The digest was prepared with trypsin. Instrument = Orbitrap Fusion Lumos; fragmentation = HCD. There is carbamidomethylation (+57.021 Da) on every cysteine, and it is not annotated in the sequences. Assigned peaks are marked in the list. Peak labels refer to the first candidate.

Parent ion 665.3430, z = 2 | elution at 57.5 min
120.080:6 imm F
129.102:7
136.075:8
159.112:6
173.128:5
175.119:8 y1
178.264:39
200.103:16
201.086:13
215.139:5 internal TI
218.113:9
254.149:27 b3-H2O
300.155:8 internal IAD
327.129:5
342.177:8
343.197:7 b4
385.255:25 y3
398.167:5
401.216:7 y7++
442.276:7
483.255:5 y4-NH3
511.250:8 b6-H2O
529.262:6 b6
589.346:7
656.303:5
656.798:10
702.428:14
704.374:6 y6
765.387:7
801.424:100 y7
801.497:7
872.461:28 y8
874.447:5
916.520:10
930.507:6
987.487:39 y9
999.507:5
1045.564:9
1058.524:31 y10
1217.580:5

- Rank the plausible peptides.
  {"GTIADAPGFDPLR": "near certain"}